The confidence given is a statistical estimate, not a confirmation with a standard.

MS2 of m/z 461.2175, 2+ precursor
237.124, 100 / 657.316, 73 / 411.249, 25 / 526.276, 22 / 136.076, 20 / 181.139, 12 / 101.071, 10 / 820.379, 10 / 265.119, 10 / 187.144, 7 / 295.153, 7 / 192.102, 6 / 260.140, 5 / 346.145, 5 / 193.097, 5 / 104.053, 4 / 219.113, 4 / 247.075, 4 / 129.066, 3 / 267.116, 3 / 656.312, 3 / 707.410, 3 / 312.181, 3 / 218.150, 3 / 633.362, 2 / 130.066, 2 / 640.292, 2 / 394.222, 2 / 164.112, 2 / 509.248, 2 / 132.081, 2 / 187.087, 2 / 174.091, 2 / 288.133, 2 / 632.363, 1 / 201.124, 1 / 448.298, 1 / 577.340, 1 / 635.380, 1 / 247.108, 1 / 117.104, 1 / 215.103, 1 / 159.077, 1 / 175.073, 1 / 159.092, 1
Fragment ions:
m/z 181.14: y1 +R(+6.02)
m/z 312.18: y2 +M
m/z 411.25: y3 +V
m/z 526.28: y4 +D
m/z 657.32: y5 +M
m/z 820.38: y6 +Y
m/z 265.12: b2 +TY
m/z 164.11: y1-NH3
m/z 295.15: y2-NH3
m/z 394.22: y3-NH3
m/z 509.25: y4-NH3
m/z 640.29: y5-NH3
m/z 247.11: b2-H2O
m/z 237.12: a2
m/z 215.10: int DV
m/z 247.08: int MD
m/z 346.15: int MDV
m/z 104.05: imm. M
m/z 136.08: imm. Y
Leading candidate: TYMDVMR(+6.02) [high]
Modified residues: a heavy SILAC label on R7; Molecular formula: C32[13C]6H62N10O12S2; Mass error: +1.4 ppm; Explained intensity: 80%; Protein match: Splicing factor 3B subunit 1 (SF3B1, O75533); Organism: Homo sapiens; Observed mass: 920.420 Da; Residues whose order the peaks leave open: none

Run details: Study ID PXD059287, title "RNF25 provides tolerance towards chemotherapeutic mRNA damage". Biological source: Homo sapiens. Digest: trypsin. Instrument: Q Exactive Plus (fragmentation by HCD).